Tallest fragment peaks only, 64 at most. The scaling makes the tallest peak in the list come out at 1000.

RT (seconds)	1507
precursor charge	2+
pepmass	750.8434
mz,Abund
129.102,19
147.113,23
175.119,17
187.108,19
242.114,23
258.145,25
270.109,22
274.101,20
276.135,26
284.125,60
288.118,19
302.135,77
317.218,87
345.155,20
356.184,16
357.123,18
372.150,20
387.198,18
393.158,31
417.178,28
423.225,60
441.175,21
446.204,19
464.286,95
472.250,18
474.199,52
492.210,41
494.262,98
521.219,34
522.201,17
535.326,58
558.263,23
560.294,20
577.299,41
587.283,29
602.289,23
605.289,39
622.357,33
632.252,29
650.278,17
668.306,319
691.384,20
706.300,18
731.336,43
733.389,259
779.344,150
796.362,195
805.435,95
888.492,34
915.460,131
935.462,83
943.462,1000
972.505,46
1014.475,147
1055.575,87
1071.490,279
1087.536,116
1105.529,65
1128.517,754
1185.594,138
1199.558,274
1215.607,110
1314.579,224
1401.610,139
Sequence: VSDAGGAFQC(pam)AFEK, probability 0.90
Modified residues: propionamide on C10
Precursor mass error: +0.5 ppm
Intensity explained: 49%
Protein: Alpha-glucan water dikinase-like N-terminal Ig-like domain-containing protein (PPAR00522_LOCUS14156, A0A7S0V7M8)
Residues: 217-230
Observed mass: 1499.672 Da
Order not shown by the fragments: A7-F8, F12-E13
Labelled peaks: 129.102 -> y1-H2O, 147.113 -> y1, 187.108 -> b2, 258.145 -> y2-H2O, 274.101 -> internal SDA, 276.135 -> internal FQ, 284.125 -> b3-H2O, 302.135 -> b3, 393.158 -> internal C(pam)AF, 423.225 -> y3, 494.262 -> y4, 521.219 -> internal AFQC(pam), 522.201 -> internal C(pam)AFE, 668.306 -> y5, 779.344 -> y6-NH3, 796.362 -> y6, 1014.475 -> y8, 1071.490 -> y9, 1128.517 -> y10, 1199.558 -> y11, 1314.579 -> y12, 1401.610 -> y13

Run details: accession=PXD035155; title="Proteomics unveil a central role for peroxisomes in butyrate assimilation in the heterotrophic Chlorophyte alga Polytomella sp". The origin of the sample is Polytomella sp. SAG 198.80. Conditions of this sample: strain: SAG 198.80; material: cells; medium: HBP medium with butyrate (1 gC/L); time: exponential growth phase. Peptides were produced with trypsin as the protease. Instrument: Q Exactive HF.